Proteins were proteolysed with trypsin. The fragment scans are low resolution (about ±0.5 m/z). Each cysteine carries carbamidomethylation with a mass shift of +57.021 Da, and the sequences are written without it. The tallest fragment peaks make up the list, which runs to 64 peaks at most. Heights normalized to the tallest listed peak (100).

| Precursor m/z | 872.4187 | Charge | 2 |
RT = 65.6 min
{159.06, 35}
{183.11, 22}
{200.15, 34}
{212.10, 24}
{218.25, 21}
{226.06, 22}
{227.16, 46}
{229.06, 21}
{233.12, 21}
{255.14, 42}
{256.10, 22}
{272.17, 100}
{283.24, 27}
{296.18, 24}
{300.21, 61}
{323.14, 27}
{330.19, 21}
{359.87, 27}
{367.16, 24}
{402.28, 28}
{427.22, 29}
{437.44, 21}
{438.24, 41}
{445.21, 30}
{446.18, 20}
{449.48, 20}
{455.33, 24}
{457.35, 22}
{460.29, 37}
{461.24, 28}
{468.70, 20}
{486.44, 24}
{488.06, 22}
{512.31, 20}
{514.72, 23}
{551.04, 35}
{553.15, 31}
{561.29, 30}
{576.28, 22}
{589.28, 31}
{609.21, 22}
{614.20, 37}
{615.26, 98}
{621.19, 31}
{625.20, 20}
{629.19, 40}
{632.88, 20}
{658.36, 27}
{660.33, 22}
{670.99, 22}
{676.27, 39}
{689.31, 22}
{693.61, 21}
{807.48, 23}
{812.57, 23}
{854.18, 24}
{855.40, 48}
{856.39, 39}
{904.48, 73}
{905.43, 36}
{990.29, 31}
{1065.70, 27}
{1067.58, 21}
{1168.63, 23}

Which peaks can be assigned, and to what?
{"460.29": "y4", "589.28": "y5 +E", "676.27": "y6 +S", "807.48": "y7 +M", "904.48": "y8 +P", "1067.58": "y9 +Y", "1168.63": "y10 +T", "300.21": "b2 +WL", "576.28": "b4 +FE", "330.19": "y3-17", "658.36": "y6-18", "272.17": "a2", "905.43": "y8 isotope"}

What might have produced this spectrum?
  WLFETYPMSELAEK - 98%

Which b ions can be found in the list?
b2 and b4.

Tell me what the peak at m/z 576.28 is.
Assignment for m/z 576.28: b4, i.e. the first 4 residues (WLFE), charge 1+.